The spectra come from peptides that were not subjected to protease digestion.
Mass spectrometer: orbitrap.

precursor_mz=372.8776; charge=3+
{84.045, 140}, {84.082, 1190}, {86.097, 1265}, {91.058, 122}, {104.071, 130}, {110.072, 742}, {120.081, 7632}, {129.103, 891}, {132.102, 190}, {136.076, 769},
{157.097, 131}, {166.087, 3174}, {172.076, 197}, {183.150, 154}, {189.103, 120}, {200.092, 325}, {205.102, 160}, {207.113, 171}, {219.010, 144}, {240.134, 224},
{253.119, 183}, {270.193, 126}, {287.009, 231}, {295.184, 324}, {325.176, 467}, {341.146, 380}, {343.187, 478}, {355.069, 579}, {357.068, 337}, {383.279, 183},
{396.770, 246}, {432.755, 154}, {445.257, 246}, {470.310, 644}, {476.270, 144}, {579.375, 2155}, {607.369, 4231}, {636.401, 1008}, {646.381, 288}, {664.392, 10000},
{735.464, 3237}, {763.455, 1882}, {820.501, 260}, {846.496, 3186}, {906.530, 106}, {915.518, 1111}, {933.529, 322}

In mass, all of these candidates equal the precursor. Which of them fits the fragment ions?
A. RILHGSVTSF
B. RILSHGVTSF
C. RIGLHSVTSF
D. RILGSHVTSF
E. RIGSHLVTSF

B: RILSHGVTSF. Number of matched b and y ions: 8 for A, 10 for B, 7 for C, 8 for D and 7 for E.

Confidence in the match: very high, 99%
Labelled peaks:
| m/z | ion |
|---|---|
| 86.097 | imm L/I |
| 110.072 | imm H |
| 120.081 | imm F |
| 129.103 | internal GV-CO |
| 157.097 | internal GV |
| 166.087 | y1 |
| 253.119 | y2 |
| 270.193 | b2 |
| 295.184 | b5-H2O++ |
| 383.279 | b3 |
| 432.755 | b8++ |
| 470.310 | b4 |
| 476.270 | b9++ |
| 579.375 | a5 |
| 607.369 | b5 |
| 646.381 | b6-H2O |
| 664.392 | b6 |
| 735.464 | a7 |
| 763.455 | b7 |
| 846.496 | b8-H2O |
| 933.529 | b9-H2O |